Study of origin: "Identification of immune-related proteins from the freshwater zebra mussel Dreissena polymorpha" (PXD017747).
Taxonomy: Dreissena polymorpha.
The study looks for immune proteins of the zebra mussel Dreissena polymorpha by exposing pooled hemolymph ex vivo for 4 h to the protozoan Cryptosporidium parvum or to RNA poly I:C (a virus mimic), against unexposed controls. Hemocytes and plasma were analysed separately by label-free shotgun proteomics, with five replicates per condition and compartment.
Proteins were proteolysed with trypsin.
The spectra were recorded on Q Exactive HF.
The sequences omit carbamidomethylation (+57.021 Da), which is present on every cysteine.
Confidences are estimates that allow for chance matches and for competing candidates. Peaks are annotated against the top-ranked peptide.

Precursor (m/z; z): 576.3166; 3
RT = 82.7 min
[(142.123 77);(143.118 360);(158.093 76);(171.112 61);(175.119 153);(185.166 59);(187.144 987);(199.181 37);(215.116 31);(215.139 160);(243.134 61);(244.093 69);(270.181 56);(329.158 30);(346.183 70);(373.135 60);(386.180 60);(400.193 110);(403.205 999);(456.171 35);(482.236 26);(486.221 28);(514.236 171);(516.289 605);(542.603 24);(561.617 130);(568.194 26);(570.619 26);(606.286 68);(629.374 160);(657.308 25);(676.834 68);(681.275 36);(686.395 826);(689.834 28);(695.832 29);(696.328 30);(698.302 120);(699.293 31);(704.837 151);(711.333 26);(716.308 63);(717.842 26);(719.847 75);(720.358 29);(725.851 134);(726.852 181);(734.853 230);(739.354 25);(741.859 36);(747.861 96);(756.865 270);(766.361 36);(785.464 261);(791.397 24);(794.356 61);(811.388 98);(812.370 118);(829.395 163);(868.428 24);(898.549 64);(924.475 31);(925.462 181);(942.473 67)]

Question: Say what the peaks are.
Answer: 175.12 y1 +R, 346.18 y3 +NG, 403.21 y4 +G, 516.29 y5 +L, 629.37 y6 +I, 686.40 y7 +G, 785.46 y8 +V, 898.55 y9 +L, 243.13 b2 +LE, 486.22 b4 +NE, 716.31 b6 +ET, 829.40 b7 +L, 942.47 b8 +L, 158.09 y1-NH3, 215.12 y2-NH3, 329.16 y3-NH3, 386.18 y4-NH3, 698.30 b6-H2O, 811.39 b7-H2O, 812.37 b7-NH3, 924.48 b8-H2O, 215.14 a2, 143.12 int. GI-CO, 171.11 int. GI, 244.09 int. EN, 270.18 int. LVG, 373.14 int. ENE

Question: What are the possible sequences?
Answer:
- LENEETLLVGILGNGR [almost certain]

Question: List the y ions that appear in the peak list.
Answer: y1, y3, y4, y5, y6, y7, y8 and y9.

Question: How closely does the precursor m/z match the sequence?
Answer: +1.1 ppm, based on a calculated m/z of 576.3160.

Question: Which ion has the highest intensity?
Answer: m/z: 403.205 | Ion: y4 | Description: the last 4 residues (GNGR), charge 1+

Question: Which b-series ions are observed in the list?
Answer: b2, b4, b6, b7 and b8.